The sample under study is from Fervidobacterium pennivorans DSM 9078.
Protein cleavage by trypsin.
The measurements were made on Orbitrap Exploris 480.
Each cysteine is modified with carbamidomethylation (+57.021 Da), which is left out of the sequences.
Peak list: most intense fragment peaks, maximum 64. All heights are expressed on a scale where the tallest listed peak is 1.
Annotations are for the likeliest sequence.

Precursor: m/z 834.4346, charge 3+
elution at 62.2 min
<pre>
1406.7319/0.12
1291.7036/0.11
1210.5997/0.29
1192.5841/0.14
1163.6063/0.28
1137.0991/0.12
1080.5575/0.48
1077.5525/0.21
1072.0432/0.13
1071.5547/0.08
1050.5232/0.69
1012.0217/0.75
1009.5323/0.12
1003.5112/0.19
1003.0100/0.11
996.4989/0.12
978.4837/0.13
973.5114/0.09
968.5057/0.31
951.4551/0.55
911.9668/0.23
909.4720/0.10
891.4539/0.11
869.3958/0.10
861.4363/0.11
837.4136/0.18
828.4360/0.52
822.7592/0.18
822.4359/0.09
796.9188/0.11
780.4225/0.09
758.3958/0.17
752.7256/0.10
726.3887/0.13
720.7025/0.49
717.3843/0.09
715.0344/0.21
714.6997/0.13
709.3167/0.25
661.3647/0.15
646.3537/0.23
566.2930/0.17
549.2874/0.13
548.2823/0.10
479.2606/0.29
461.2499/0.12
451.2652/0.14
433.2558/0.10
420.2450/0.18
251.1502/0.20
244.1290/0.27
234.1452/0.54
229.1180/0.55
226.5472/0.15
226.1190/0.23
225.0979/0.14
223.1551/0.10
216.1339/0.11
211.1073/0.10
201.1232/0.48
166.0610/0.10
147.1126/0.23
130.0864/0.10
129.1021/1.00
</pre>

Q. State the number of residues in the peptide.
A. Its length is 22 residues.

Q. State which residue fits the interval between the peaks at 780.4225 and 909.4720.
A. The difference is 129.0495, which corresponds to glutamate (E), residue mass 129.0426.

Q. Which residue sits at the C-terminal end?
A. Lysine [K].

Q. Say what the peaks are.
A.
y(1)	147.1126
y(2)	234.1452
y(4)	420.2450
y(5)	549.2874
y(6)	709.3167
y(7)	837.4136
y(8)	951.4551
y(9)	1050.5232
y(10)	1163.6063
y(11)	1291.7036
y(11)++	646.3537
y(12)	1406.7319
y(14)++	796.9188
y(15)++	861.4363
y(16)++	911.9668
y(17)++	968.5057
y(18)++	1012.0217
y(19)++	1080.5575
y(19)+++	720.7025
y(20)++	1137.0991
y(20)+++	758.3958
b(2)	229.1180
b(4)	479.2606
b(5)	566.2930
b(7)	780.4225
b(8)	909.4720
b(9)	996.4989
b(10)++	548.2823
b(11)	1210.5997
b(13)++	726.3887
y(1)-H2O	129.1021
y(1)-NH3	130.0864
y(2)-H2O	216.1339
y(18)-H2O++	1003.0100
y(18)-NH3++	1003.5112
y(19)-H2O++	1071.5547
y(19)-NH3++	1072.0432
b(2)-H2O	211.1073
b(4)-H2O	461.2499
b(6)-H2O	661.3647
b(8)-H2O	891.4539
b(9)-H2O	978.4837
b(10)-H2O	1077.5525
b(11)-H2O	1192.5841
b(13)-H2O++	717.3843
a(2)	201.1232
a(4)	451.2652
p-H2O+++	828.4360
int IH-CO	223.1551
int HS	225.0979
int DK	244.1290
int IH	251.1502

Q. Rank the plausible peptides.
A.
* EVIHSLTESVDKIVNKCESVSK, almost certain